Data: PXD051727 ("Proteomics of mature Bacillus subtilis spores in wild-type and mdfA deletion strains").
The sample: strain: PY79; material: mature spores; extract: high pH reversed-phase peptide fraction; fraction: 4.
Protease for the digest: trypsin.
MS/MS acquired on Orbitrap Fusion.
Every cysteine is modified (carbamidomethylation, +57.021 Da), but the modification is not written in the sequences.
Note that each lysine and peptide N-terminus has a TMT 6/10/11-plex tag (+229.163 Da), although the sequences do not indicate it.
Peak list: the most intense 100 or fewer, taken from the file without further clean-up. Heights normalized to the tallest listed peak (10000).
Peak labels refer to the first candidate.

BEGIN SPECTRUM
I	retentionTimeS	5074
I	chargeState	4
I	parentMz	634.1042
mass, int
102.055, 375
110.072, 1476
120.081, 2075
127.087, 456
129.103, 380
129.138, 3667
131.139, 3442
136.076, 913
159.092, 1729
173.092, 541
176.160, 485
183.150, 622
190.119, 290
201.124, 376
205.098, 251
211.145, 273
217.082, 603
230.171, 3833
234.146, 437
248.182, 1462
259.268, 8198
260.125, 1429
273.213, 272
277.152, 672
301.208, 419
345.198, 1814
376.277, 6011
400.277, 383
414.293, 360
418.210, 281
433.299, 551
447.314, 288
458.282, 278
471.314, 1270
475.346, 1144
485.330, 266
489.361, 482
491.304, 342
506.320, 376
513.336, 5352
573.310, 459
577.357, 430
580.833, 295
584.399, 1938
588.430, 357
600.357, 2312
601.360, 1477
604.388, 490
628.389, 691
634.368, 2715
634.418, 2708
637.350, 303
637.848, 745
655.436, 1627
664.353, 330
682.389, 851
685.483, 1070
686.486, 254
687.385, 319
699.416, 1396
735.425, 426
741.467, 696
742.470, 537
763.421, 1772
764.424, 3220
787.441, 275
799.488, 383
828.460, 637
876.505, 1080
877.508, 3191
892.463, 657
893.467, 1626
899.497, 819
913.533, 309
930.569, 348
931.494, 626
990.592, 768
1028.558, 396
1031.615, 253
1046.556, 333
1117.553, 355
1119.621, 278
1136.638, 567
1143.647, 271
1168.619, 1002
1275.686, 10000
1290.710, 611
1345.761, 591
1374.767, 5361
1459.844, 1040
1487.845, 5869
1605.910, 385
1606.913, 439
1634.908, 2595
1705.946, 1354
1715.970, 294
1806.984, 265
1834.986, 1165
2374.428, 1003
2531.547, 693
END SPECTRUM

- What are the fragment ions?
  y1 = 376.277, y2 = 513.336, y3 = 699.416, y4 = 828.460, y5 = 899.497, y6 = 1046.556, b1 = 345.198, b2 = 458.282, b3 = 573.310, b4 = 930.569, b5 = 1031.615, b6^2 = 580.833, b7 = 1275.686, b8 = 1374.767, b9 = 1487.845, b10 = 1634.908, b11 = 1705.946, b12 = 1834.986, y3-NH3 = 682.389, y6-H2O = 1028.558, b9-H2O^2 = 735.425, a9 = 1459.844, a10 = 1606.913, a12 = 1806.984, E immonium = 102.055, H immonium = 110.072, F immonium = 120.081, W immonium = 159.092, intact tag = 230.171, reporter = 129.138, reporter = 131.139

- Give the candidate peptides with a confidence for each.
  1. N(deam)IDKTEDVLFAEWHK (99%)

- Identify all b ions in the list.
  b1, b2, b3, b4, b5, b6, b7, b8, b9, b10, b11 and b12.

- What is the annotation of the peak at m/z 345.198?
  That peak, m/z 345.198, is b1: the first residue (N), charge 1+.